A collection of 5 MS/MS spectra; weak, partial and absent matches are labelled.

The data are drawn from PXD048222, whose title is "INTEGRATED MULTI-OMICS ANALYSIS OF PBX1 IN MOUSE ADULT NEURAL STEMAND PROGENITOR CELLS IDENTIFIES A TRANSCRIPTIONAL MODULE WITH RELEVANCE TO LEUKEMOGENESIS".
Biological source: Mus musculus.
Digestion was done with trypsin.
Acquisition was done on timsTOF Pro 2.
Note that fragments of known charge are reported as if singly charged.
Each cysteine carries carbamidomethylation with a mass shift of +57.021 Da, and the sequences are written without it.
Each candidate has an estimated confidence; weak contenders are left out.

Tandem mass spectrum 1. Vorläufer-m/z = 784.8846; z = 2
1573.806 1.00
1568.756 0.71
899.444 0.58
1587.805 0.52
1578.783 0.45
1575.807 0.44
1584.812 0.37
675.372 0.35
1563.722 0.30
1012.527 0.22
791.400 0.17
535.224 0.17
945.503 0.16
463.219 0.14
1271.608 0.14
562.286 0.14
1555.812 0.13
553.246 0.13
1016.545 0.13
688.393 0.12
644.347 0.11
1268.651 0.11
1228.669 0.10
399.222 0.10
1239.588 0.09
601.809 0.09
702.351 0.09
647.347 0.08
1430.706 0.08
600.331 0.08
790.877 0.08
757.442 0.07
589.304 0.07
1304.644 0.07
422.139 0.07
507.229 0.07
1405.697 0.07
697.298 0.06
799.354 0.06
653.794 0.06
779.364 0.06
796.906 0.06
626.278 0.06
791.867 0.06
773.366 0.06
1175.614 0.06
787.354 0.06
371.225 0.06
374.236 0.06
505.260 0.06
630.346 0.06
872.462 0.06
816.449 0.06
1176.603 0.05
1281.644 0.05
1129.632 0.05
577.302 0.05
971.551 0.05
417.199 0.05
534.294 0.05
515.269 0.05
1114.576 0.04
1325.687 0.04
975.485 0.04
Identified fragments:
1568.756	parent
535.224	b4-H2O
945.503	y8
1016.545	y9
688.393	y6
422.139	b3-H2O
374.236	y3
816.449	y7
1129.632	y10
Peptide call: EM(ox)YLAEQVTNNLK - strong, 90%
Protein: Bromodomain-containing protein 7 (Brd7, O88665)
Location: 582-594
Taxon: Mus musculus
Order not fixed by the main ion series: E1-Y3, V8-N10, N11-K13

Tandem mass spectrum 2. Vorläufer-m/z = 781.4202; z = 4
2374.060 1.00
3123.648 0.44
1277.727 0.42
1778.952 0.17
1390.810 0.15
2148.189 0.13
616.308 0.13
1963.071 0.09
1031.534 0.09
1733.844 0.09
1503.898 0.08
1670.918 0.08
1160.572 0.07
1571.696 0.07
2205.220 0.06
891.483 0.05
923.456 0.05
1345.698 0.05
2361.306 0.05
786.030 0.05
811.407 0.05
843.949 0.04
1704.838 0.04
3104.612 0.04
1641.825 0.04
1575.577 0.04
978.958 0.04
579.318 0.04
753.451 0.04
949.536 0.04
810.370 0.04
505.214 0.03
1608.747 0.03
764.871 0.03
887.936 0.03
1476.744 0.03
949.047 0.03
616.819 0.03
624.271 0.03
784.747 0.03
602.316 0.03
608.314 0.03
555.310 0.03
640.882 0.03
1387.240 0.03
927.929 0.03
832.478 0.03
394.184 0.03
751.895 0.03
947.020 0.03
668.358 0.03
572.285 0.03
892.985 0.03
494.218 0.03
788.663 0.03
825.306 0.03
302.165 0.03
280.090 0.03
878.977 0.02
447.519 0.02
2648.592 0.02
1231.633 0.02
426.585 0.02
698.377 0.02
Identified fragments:
1277.727	y11
1778.952	y15
1390.810	y12
616.308	b13++
1963.071	y17
1031.534	b11
1503.898	y13
1160.572	b12
2205.220	y19
923.456	b18++
810.370	b16++
555.310	y14+++
832.478	y14++
394.184	b9-H2O++
572.285	b12-NH3++
1231.633	b13
426.585	y11+++
Peptide call: KDGSASGTTLLEALDCILPPTRPTDKPLR - strong, 90%
Protein: Elongation factor 1-alpha 1 (Eef1a1, P10126)
Location: 219-247
Taxon: Mus musculus
Order not fixed by the main ion series: K1-L10, P19-R29

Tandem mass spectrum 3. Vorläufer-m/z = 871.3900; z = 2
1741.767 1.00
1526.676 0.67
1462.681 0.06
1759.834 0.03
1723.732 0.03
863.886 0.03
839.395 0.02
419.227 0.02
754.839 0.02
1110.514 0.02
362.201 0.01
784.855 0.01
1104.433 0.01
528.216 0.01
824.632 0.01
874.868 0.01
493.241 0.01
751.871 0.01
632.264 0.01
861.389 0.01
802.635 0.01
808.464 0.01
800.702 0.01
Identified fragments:
1741.767	parent
1526.676	y14
1462.681	y14-CH4SO
419.227	y4
754.839	y14-H2O++
1110.514	y10
362.201	y3
632.264	b6
Peptide call: SQPTAM(ox)NSIM(ox)ETGNTK - strong, 90%
Protein: Pleiotropic regulator 1 (Plrg1, Q922V4)
Location: 157-172
Taxon: Mus musculus
Order not fixed by the main ion series: S1-Q2, P3-M6, N7-T12, N14-K16

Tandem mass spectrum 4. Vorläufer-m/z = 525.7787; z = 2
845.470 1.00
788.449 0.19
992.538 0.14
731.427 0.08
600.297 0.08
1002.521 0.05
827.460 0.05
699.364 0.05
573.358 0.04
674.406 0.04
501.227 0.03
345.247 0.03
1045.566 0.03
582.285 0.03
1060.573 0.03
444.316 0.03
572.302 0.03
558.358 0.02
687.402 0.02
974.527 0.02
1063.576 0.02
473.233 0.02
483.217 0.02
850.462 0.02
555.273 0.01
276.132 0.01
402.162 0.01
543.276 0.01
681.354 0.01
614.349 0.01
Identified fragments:
558.358	y6
687.402	y7
850.462	y8
Peptide call: EAYEAGLIGK - moderate, 75%

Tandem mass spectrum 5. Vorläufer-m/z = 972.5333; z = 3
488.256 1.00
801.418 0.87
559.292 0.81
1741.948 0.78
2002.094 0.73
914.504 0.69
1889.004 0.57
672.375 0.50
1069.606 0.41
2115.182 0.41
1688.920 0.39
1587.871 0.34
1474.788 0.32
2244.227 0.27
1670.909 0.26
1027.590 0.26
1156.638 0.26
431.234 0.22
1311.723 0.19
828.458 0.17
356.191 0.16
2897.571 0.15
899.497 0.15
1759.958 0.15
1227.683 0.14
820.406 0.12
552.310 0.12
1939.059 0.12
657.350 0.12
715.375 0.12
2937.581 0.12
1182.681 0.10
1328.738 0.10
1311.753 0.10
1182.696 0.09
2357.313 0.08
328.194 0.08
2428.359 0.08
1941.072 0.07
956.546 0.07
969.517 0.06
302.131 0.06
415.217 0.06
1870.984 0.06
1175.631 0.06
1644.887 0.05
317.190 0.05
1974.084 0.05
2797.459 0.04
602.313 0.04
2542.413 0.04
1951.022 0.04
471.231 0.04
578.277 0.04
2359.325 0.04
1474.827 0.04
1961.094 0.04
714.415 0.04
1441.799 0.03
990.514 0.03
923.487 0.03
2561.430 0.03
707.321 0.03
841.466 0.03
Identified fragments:
488.256	y5
801.418	y8
559.292	y6
1741.948	b18-H2O
2002.094	b20
914.504	y9
1889.004	b19
672.375	y7
1069.606	b12
2115.182	b21
1688.920	b17
1587.871	b16
1474.788	b15
2244.227	b22
1670.909	b17-H2O
1027.590	y10
1156.638	y11
431.234	y4
1311.723	b14
828.458	b9
356.191	b5
899.497	b10
1759.958	b18
1227.683	y12
552.310	b7
715.375	b8
1182.681	b13
2357.313	b23
2428.359	b24
302.131	internal TAE
415.217	internal LTAE
1870.984	b19-H2O
317.190	y3
1974.084	a20
2542.413	y24-H2O
471.231	y5-NH3
1441.799	y14
Peptide call: VGAGAPVYLAAVLEYLTAEILELAGNAAR - very strong, 99%
Order not fixed by the main ion series: V1-A5, P6-V7, A11-V12, A27-R29